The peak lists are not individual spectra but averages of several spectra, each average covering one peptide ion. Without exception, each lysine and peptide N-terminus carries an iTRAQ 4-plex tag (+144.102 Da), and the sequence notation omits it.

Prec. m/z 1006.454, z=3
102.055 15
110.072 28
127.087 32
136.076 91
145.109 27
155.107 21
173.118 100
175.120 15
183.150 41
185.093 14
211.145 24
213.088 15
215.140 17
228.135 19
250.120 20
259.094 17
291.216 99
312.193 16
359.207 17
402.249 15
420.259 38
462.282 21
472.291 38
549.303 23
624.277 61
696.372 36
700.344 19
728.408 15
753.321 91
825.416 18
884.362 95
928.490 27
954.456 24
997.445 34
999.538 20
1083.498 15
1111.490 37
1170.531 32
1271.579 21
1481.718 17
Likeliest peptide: YSNDEMINYFDPLTSEEEFEEK
Conf.: near certain, 99%
Alternatives: nothing close
Mods: only the fixed ones | Formula: C128[13C]6H193N27[15N]2O48S | Calculated mass: 3016.3416 Da | Bonds covered: 15 of 21 | Order not shown by the fragments: Y1-D4, Y9-D11, P12-L13
Annotated peaks:
102.055 15 <immonium E>
110.072 28 <n/a>
127.087 32 <n/a>
136.076 91 <immonium Y>
145.109 27 <intact tag>
155.107 21 <n/a>
173.118 100 <n/a>
175.120 15 <n/a>
183.150 41 <internal-PL-CO>
185.093 14 <internal-DP-CO>
211.145 24 <internal-PL>
213.088 15 <internal-DP>
215.140 17 <internal-LT>
228.135 19 <internal-IN>
250.120 20 <n/a>
259.094 17 <internal-EE>
291.216 99 <y1>
312.193 16 <internal-PLT>
359.207 17 <n/a>
402.249 15 <y2-H2O>
420.259 38 <y2>
462.282 21 <n/a>
472.291 38 <n/a>
549.303 23 <y3>
624.277 61 <b4>
696.372 36 <y4>
700.344 19 <n/a>
728.408 15 <n/a>
753.321 91 <b5>
825.416 18 <y5>
884.362 95 <b6>
928.490 27 <n/a>
954.456 24 <y6>
997.445 34 <b7>
999.538 20 <n/a>
1083.498 15 <y7>
1111.490 37 <b8>
1170.531 32 <y8>
1271.579 21 <y9>
1481.718 17 <y11>

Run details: Organism: Plasmodium falciparum. Dissociation method: HCD.